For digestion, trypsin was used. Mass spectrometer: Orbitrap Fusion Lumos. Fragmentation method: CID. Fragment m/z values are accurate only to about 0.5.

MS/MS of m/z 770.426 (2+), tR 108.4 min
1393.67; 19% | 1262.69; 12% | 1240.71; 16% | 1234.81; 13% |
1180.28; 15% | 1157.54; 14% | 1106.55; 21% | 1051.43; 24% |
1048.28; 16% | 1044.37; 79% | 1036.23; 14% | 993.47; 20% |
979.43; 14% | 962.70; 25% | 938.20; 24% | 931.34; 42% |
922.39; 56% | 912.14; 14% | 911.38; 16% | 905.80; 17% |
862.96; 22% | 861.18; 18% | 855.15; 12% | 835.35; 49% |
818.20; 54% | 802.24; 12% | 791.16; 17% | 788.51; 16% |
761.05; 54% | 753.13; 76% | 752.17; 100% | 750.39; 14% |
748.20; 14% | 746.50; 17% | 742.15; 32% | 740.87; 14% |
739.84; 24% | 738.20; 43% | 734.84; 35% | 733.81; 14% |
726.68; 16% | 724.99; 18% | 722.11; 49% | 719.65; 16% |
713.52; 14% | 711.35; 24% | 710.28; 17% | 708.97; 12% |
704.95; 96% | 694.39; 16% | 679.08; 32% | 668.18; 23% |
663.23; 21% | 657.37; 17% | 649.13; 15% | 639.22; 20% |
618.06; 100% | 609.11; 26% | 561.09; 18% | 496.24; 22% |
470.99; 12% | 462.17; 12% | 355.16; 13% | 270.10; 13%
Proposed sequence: PGDLILILSGPDAMK
Certainty: secure
Calculated mass: 1538.8378 Da
Cleavages seen: 8 of 14
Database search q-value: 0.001
Residues whose order the peaks leave open: P1-L4, P11-M14
Peaks accounted for: 561.09: y5, 609.11: b6, 618.06: y6, 704.95: y7, 722.11: b7 or y14^2, 761.05: parent-H2O^2, 818.20: y8, 835.35: b8, 922.39: b9, 931.34: y9, 979.43: b10, 1044.37: y10, 1157.54: y11, 1393.67: b14